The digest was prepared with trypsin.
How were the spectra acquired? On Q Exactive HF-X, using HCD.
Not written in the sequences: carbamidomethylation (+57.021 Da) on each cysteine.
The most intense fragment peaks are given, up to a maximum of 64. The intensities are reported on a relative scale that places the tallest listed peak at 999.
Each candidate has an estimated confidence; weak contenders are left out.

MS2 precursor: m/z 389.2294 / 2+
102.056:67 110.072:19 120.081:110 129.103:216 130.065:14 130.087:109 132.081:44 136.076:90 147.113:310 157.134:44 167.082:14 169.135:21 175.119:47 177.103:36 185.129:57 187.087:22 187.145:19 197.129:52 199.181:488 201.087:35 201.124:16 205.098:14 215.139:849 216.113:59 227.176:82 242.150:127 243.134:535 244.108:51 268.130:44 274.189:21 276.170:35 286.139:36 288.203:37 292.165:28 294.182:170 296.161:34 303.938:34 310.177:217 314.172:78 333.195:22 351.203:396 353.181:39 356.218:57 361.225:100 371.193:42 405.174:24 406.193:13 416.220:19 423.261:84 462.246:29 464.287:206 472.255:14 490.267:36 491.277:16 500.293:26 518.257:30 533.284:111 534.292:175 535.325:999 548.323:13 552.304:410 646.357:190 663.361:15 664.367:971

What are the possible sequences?
IEALGFK (99%)

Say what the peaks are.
{"y(5)": 535.325, "y(6)": 664.367, "a(2)": 215.139, "b(2)": 243.134, "y(3)": 351.203, "y(1)": 147.113, "y(1)-H2O": 129.103, "y(4)": 464.287, "y(6)-H2O": 646.357, "y(2)": 294.182, "ALG internal": 242.150, "imm. F": 120.081, "y(1)-NH3": 130.087, "b(3)": 314.172, "imm. E": 102.056, "AL internal": 185.129, "AL-CO internal": 157.134, "EALG internal": 371.193, "GF-CO internal": 177.103, "EA internal": 201.087, "y(2)-H2O": 276.170, "b(3)-H2O": 296.161, "y(3)-H2O": 333.195, "GF internal": 205.098}

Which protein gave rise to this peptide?
2-Hydroxyacid oxidase 2 (Hao2, Q9NYQ2), residues 145 to 151.

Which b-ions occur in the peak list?
b2 and b3.

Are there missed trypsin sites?
Zero.